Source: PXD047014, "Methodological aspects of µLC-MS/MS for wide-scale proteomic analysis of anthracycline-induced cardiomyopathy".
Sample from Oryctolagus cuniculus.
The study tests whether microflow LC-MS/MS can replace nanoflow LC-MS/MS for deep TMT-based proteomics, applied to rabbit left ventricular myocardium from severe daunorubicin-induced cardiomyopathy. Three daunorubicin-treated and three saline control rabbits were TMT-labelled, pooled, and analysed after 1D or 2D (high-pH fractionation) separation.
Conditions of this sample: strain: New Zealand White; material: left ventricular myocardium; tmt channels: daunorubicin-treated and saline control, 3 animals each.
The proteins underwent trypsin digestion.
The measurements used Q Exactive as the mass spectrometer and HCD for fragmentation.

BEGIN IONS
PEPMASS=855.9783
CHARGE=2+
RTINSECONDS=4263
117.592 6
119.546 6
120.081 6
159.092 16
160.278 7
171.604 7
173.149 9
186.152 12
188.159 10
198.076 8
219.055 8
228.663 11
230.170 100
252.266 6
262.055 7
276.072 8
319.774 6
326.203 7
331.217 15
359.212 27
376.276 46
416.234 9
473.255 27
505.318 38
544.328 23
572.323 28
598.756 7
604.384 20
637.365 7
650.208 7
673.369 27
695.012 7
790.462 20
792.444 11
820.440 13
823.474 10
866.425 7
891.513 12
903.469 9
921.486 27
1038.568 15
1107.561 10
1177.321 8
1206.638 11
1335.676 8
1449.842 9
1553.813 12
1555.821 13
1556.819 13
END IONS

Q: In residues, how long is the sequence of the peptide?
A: Its length is 11 residues.

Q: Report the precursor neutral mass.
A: Subtract 1.00728 from the m/z and multiply the result by 2: 1709.942 Da.

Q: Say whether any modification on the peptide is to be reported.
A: Yes. To be listed: a TMT 6/10/11-plex tag on the N-terminus and a TMT 6/10/11-plex tag on K11.

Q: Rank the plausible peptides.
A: (+229.16)-EGGVTFTWVEK(+229.16)
Confidence: firm

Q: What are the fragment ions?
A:
m/z 120.081: F immonium
m/z 159.092: W immonium
m/z 230.170: whole tag
m/z 331.217: a1
m/z 359.212: b1
m/z 376.276: y1
m/z 416.234: b2
m/z 473.255: b3
m/z 505.318: y2
m/z 544.328: a4
m/z 572.323: b4
m/z 604.384: y3
m/z 673.369: b5
m/z 790.462: y4
m/z 792.444: a6
m/z 820.440: b6
m/z 891.513: y5
m/z 903.469: b7-H2O
m/z 921.486: b7
m/z 1107.561: b8
m/z 1206.638: b9
m/z 1335.676: b10